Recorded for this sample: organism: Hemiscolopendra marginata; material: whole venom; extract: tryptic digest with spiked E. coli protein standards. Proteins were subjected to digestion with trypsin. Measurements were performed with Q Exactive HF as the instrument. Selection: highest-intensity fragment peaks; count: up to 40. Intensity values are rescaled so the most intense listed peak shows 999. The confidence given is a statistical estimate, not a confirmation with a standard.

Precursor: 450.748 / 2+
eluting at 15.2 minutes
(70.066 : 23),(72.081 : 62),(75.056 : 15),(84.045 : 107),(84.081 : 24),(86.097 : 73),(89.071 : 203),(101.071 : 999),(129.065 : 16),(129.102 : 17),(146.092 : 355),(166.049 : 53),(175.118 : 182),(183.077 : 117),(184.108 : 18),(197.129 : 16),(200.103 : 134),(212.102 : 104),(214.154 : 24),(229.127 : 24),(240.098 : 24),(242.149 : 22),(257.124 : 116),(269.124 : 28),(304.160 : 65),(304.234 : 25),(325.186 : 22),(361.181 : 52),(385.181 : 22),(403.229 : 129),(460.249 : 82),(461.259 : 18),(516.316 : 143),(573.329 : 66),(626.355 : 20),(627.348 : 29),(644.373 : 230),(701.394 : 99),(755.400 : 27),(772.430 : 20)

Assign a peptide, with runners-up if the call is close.
[Carbamidomethyl]-AQQIVER
Estimated confidence: 85%

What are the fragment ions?
72.081 Imm-V | 84.045 Imm-E-H2O | 86.097 Imm-L/I | 101.071 a1 | 129.065 b1 | 175.118 y1 | 214.154 internal QI-CO | 229.127 a2 | 240.098 b2-NH3 | 242.149 internal QI | 257.124 b2 | 304.160 y2 | 385.181 b3 | 403.229 y3 | 516.316 y4 | 626.355 y5-H2O | 627.348 y5-NH3 | 644.373 y5 | 755.400 y6-NH3 | 772.430 y6

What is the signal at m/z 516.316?
Ion: y4. m/z: 516.316. Corresponds to the last 4 residues (IVER), charge 1+.

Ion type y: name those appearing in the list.
y1, y2, y3, y4, y5 and y6.

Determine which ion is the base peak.
That's a1 at m/z 101.071, in other words the first residue (A), charge 1+, minus CO.